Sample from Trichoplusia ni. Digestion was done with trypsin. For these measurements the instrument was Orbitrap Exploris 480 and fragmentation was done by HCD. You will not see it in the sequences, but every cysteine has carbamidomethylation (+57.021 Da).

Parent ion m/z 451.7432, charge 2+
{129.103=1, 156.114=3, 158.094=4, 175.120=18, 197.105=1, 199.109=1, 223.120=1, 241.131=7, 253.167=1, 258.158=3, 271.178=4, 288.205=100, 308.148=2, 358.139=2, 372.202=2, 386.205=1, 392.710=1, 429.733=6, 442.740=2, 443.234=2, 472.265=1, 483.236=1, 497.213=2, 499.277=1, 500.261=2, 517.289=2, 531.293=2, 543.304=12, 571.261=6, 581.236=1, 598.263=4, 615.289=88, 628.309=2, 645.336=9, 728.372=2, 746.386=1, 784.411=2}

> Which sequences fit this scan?
TRNQDIR
Chance of being right: 0.99
Also possible: none close

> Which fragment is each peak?
288.205 (y2), 615.289 (b5), 175.120 (y1), 645.336 (y5), 241.131 (b2-NH3), 271.178 (y2-NH3), 598.263 (b5-NH3), 158.094 (y1-NH3), 258.158 (b2), 500.261 (b4), 728.372 (b6), 372.202 (b3), 443.234 (precursor-NH3^2+), 628.309 (y5-NH3), 308.148 (b5^2+), 784.411 (y6-NH3), 531.293 (y4), 358.139 (internal NQD), 442.740 (precursor-H2O^2+), 392.710 (y6-NH3^2+), 483.236 (b4-NH3), 472.265 (a4), 386.205 (y3-NH3)